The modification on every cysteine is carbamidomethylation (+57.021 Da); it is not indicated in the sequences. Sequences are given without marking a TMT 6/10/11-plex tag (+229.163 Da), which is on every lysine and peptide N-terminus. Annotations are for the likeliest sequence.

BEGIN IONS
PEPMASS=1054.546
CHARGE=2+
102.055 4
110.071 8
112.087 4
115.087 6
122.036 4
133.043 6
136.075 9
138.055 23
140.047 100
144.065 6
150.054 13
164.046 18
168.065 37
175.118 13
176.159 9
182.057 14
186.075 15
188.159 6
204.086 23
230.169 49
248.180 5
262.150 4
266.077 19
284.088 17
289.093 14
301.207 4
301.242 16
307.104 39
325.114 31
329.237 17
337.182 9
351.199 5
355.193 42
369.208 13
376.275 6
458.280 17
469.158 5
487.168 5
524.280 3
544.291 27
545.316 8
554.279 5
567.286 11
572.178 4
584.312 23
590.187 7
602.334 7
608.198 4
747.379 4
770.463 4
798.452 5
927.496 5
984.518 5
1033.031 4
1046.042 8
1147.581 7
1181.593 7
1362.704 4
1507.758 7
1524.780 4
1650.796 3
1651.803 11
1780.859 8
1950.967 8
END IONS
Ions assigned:
102.06,imm E
112.09,imm R-NH3
136.08,imm Y
175.12,y1+
230.17,cleaved tag
262.15,y2+
301.24,a1+
329.24,b1+
458.28,b2+
545.32,b3+
554.28,y9-NH3++
567.29,y5-NH3+
584.31,y5+
602.33,b4+
747.38,y6+
770.46,a6+
798.45,b6+
927.50,b7+
984.52,b8+
1046.04,parent-NH3++
1147.58,b9+
1181.59,y10+
1524.78,b12+
1650.80,y15+
Call: VESGPVEGYITYPPQSR
Estimated confidence: very high
Other candidates: none
Modifications: only the fixed ones
Molecular formula: C92[13C]4H147N22[15N]O30
Calculated mass: 2107.0789 Da
Cleavages seen: 12 of 16
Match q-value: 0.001
From protein: NTR domain-containing protein (NEMVEDRAFT_v1g216776, A7SSJ2)
Species: Nematostella vectensis

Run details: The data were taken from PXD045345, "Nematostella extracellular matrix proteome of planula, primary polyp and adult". This sample is of Nematostella vectensis origin. Mesoglea decellularized with N-lauryl-sarcosinate and water washes; proteins solubilized in 1 M DTT at 90 °C, TCA precipitated, SP3 trypsin digestion, TMT10plex labelling pooled as TMT9plex, offline high pH RP fractionation, LC-MS/MS on Q Exactive. Conditions of this sample: material: decellularized mesoglea (extracellular matrix). Proteins were digested with trypsin. The measurements were made on Q Exactive.